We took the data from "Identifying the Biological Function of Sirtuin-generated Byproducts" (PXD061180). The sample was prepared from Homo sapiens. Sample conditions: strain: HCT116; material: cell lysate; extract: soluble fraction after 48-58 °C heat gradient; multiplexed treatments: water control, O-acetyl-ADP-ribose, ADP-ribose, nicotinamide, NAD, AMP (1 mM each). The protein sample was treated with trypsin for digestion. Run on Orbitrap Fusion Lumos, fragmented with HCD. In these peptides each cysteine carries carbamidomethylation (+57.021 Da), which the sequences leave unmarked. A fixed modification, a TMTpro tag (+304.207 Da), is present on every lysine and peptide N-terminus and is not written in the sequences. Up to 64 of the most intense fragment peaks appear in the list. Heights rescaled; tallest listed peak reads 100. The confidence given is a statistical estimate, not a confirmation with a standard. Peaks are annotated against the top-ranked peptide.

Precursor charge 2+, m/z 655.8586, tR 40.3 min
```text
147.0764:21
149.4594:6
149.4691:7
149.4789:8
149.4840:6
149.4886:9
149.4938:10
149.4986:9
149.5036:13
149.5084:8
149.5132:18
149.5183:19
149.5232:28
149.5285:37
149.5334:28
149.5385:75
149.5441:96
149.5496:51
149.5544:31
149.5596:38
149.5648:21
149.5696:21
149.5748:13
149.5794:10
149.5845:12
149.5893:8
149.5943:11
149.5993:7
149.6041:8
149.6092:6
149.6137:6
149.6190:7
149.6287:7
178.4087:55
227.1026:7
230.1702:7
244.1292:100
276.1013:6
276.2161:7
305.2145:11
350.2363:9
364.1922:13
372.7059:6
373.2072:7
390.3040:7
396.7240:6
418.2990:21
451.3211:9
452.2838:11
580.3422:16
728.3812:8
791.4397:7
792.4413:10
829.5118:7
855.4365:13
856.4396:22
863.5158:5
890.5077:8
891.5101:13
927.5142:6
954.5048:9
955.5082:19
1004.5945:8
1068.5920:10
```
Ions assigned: y1+ +Q at 147.0764, y2+ +P at 244.1292, b1+ +F at 452.2838, b2+ +Q at 580.3422, b4+ +M[+15.9949]Q at 855.4365, b5+ +V at 954.5048, y2-NH3+ at 227.1026, b4-CH4SO+ at 791.4397, b5-CH4SO+ at 890.5077, whole tag at 305.2145
Peptide candidates: {"FQM[+15.9949]QVLPQ": "99%"}
Modifications: oxidation on M3 | Monoisotopic mass: 1309.7025 Da | Intensity explained: 19% | Cleavages seen: 6 of 7 | From protein: Protein phosphatase methylesterase 1 (PPME1, Q9Y570) | Protein's organism: Homo sapiens | Stretches of unproven order: M3-Q4